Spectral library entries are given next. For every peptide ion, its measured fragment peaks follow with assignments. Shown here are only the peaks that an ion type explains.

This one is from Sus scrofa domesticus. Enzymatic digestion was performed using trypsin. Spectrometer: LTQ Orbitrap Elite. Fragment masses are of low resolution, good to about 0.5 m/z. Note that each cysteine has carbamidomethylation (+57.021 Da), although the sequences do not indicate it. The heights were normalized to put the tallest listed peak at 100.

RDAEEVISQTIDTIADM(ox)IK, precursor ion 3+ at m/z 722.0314
407.34 24 y3
522.26 57 y4
523.28 16 y4 13C
556.37 38 b10-18(2+)
565.45 45 b10(2+)
593.31 83 y5
594.43 24 y5 13C
612.95 72 b11-18(2+)
676.39 15 y12(2+)
700.35 37 b6
701.36 16 b6 13C
706.45 33 y6
707.48 13 y6 13C
729.91 16 b13(2+)
777.69 55 b14-18(2+)
807.62 36 y7
822.19 77 b15(2+)
922.60 100 y8
923.64 35 y8 13C
953.04 17 b17(2+)
1009.80 59 b18(2+)
1028.63 14 b9
1035.63 14 y9
1129.80 17 b10
Confidence: confident

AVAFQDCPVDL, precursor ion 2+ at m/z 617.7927
229.10 3 y2-18
242.21 4 b3
247.08 20 y2
389.15 9 b4
443.34 30 y4
517.35 20 b5
603.24 13 y5
608.78 23 p-18(2+)
632.33 12 b6
718.42 19 y6
719.28 3 y6 13C
792.34 60 b7
793.29 3 b7 13C
846.53 7 y7
988.49 100 b9
989.58 6 b9 13C
993.58 7 y8
1103.50 43 b10
1104.48 3 b10 13C
Confidence: confident

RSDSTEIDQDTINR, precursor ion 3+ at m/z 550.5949
395.19 22 b7(2+)
402.40 25 y3
431.25 15 y7(2+)
486.31 20 y4-17
487.93 57 y8(2+)
503.37 52 y4
516.83 20 b9(2+)
574.49 30 b10(2+)
618.46 39 y5
624.89 48 b11(2+)
676.33 100 b6
677.35 25 b6 13C
747.61 19 y13(2+)
789.36 46 b7
861.44 35 y7
904.54 19 b8
Confidence: confident

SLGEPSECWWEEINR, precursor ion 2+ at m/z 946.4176
289.20 2 y2
387.21 3 b4
402.34 3 y3
531.43 7 y4
532.42 2 y4 13C
660.40 13 y5
661.33 3 y5 13C
700.33 3 b7
753.57 100 y11(2+)
818.08 4 y12(2+)
837.68 4 y13-18(2+)
846.54 35 y6
847.52 10 y6 13C
860.41 2 b8
1032.60 7 y7
1046.72 5 b9
1192.72 11 y8
1193.82 4 y8 13C
1232.69 3 b10
1233.85 2 b10 13C
1321.73 4 y9
1322.61 1 y9 13C
1361.86 3 b11
1362.85 2 b11 13C
1490.84 2 b12
1505.78 26 y11
1506.79 21 y11 13C
1603.89 3 b13
1604.87 2 b13 13C
Confidence: confident